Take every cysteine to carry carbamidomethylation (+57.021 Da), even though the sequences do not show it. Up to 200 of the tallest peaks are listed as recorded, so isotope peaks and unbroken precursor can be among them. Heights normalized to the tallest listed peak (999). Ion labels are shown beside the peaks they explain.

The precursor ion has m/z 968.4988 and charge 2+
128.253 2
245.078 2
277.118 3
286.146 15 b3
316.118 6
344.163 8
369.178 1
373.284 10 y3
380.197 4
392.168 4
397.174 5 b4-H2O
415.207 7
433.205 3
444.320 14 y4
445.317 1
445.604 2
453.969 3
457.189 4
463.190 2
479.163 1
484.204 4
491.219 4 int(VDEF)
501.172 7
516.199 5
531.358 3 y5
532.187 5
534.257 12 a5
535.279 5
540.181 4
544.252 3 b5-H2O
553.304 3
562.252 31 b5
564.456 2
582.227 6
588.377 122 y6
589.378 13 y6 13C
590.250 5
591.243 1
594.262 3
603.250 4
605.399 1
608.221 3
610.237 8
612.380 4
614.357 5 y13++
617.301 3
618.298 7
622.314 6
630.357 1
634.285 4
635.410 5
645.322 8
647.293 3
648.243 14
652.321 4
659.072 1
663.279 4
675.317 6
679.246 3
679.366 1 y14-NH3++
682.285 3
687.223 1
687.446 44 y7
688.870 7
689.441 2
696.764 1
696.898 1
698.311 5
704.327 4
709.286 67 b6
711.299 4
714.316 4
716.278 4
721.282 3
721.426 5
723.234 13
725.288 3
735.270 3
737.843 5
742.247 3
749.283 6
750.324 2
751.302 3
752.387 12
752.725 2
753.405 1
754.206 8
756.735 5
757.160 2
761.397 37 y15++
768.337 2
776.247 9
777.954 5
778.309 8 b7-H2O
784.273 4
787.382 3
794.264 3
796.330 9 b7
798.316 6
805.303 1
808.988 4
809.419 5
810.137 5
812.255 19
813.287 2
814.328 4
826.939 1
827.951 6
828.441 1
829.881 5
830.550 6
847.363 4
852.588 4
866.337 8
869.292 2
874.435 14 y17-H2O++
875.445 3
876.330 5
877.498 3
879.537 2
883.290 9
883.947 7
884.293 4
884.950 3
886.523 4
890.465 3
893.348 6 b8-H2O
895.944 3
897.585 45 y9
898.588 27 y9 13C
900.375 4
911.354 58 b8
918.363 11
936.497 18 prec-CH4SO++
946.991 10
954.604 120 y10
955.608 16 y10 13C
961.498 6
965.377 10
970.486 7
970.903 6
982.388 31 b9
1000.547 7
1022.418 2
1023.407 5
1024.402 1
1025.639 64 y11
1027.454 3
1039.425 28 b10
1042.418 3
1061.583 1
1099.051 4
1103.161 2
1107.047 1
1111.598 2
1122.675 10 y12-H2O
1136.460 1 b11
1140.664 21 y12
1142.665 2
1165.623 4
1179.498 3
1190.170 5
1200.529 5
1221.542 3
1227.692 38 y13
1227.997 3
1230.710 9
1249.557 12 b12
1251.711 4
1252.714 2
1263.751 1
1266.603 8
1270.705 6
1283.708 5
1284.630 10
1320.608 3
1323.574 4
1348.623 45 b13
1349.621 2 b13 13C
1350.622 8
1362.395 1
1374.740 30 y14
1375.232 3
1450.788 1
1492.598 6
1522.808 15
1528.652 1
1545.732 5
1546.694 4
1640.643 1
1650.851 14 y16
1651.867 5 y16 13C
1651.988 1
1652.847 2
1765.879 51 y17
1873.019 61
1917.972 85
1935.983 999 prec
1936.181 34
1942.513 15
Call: AVDEFM[Oxidation]SDAGPLVGSALLK
Conf.: near certain
Modified residues: oxidation on M6
Chemical formula: C85H138N20O29S
Calculated mass: 1934.9659 Da
Error: +8.8 ppm
Backbone bonds with an ion: 15 of 18
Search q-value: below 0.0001
Measured neutral mass: 1934.983 Da
Stretches of unproven order: A1-V2, L17-K19

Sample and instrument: Sample origin: Phytophthora nicotianae. Proteins were proteolysed with trypsin. Instrument | timsTOF Pro.